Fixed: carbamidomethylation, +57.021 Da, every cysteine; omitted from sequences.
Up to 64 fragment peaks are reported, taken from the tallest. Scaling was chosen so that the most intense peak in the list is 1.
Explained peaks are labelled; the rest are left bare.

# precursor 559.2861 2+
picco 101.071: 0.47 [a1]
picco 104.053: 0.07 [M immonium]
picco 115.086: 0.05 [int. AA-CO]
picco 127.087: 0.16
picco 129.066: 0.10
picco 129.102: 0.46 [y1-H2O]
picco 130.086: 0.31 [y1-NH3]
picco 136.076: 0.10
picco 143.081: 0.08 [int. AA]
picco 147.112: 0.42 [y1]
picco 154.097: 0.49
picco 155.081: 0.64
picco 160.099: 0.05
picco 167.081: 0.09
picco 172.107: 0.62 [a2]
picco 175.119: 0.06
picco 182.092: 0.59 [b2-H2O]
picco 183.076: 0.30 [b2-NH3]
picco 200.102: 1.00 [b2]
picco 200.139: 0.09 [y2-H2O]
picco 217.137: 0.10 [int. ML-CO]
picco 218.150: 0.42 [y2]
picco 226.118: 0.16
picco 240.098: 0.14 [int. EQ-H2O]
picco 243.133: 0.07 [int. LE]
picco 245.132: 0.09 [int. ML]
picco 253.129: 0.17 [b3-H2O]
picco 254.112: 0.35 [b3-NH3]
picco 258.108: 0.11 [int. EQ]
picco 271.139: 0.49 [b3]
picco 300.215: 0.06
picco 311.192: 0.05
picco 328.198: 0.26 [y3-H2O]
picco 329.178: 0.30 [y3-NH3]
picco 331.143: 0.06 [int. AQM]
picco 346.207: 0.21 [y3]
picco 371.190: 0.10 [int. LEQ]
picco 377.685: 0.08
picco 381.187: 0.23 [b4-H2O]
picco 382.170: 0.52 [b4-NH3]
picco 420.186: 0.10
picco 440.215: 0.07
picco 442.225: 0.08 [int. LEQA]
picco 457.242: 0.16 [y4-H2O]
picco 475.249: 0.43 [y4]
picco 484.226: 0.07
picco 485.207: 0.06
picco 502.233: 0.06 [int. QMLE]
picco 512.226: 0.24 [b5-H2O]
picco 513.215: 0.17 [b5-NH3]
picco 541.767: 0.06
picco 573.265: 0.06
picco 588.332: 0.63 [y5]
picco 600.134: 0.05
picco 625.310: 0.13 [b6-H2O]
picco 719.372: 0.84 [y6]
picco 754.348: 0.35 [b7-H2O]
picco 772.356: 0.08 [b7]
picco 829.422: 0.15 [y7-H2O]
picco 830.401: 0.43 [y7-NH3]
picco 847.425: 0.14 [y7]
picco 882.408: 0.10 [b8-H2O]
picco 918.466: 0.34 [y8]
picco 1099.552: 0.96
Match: QAAQMLEQAK - secure, 99%
Modifications: none; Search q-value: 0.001; Observed mass: 1116.558 Da; Residues the ladder does not order: Q1-A2

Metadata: Protein cleavage by trypsin. The instrument was Q Exactive. The software merged each recognised isotope cluster into one peak at charge 1.